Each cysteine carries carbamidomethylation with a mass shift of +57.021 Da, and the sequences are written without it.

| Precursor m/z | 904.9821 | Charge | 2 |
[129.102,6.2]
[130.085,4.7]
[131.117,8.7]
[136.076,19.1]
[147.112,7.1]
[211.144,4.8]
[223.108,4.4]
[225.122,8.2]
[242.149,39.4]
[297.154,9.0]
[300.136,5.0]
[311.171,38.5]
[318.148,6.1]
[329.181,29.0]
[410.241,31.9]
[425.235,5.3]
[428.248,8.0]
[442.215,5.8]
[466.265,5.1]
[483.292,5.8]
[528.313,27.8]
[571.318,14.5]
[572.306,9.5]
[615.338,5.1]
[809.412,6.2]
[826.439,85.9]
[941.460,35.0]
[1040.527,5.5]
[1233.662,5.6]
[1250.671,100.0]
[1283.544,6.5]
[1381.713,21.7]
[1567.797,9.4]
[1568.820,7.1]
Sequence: LQSVMPLVDPNSPVNAK
Est. probability: 0.99
PTMs: none | Elemental formula: C79H133N21O25S | Error: -0.3 ppm | Share of listed intensity explained: 83% | Bond coverage: 10 of 16 | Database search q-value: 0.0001 | Protein match: Protein furry homolog (Fry, E9Q8I9) | Species: Mus musculus | Residues the ladder does not order: L1-Q2, P6-L7, P10-N11, P13-A16
What each peak is:
[129.102,6.2] (y1-H2O+)
[130.085,4.7] (y1-NH3+)
[131.117,8.7] (none)
[136.076,19.1] (none)
[147.112,7.1] (y1+)
[211.144,4.8] (int. PL)
[223.108,4.4] (none)
[225.122,8.2] (b2-NH3+)
[242.149,39.4] (b2+)
[297.154,9.0] (none)
[300.136,5.0] (int. SVM-H2O)
[311.171,38.5] (b3-H2O+)
[318.148,6.1] (int. SVM)
[329.181,29.0] (b3+)
[410.241,31.9] (b4-H2O+)
[425.235,5.3] (int. PLVD)
[428.248,8.0] (b4+)
[442.215,5.8] (none)
[466.265,5.1] (none)
[483.292,5.8] (none)
[528.313,27.8] (y5+)
[571.318,14.5] (none)
[572.306,9.5] (none)
[615.338,5.1] (y6+)
[809.412,6.2] (y8-NH3+)
[826.439,85.9] (y8+)
[941.460,35.0] (y9+)
[1040.527,5.5] (y10+)
[1233.662,5.6] (none)
[1250.671,100.0] (y12+)
[1283.544,6.5] (none)
[1381.713,21.7] (y13+)
[1567.797,9.4] (y15+)
[1568.820,7.1] (none)

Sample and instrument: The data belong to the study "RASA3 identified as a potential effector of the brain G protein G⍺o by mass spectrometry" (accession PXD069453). The sample was taken from Mus musculus. Conditions of this sample: material: whole brain lysate immunoprecipitate; treatment: anti-Gαo IP, GDP; dose: 100 µM nucleotide; extract: gel plug in-gel tryptic digest. The protein sample was treated with trypsin for digestion. Measured on Q Exactive Plus.